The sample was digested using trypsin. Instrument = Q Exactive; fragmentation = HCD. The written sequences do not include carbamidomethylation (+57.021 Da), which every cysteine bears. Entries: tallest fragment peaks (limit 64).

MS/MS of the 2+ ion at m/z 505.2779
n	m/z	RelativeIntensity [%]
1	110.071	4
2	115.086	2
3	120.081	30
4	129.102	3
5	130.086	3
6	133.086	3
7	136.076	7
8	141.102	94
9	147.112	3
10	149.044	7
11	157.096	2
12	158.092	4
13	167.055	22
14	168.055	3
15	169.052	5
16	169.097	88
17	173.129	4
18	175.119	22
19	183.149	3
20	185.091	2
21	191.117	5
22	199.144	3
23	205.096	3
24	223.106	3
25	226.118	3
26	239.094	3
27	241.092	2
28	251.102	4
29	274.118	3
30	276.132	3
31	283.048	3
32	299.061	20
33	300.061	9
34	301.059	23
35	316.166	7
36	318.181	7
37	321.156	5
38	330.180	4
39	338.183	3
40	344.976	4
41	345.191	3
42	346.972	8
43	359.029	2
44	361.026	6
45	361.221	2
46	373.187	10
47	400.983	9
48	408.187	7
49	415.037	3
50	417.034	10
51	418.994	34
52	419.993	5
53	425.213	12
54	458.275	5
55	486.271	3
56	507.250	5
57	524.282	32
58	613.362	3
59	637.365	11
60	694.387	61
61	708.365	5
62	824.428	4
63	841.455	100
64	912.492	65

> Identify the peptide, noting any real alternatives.
1. PAFGIVSYR, very strong

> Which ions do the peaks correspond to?
120.081 F immonium, 136.076 Y immonium, 141.102 a2, 158.092 y1-NH3, 169.097 b2, 175.119 y1, 205.096 internal-FG, 223.106 internal-SY-CO, 251.102 internal-SY, 276.132 internal-AFG, 316.166 b3, 318.181 internal-FGI, 321.156 y2-NH3, 338.183 y2, 345.191 a4, 373.187 b4, 408.187 y3-NH3, 425.213 y3, 458.275 a5, 486.271 b5, 507.250 y4-NH3, 524.282 y4, 637.365 y5, 694.387 y6, 824.428 y7-NH3, 841.455 y7, 912.492 y8

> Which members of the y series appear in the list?
y1, y2, y3, y4, y5, y6, y7 and y8.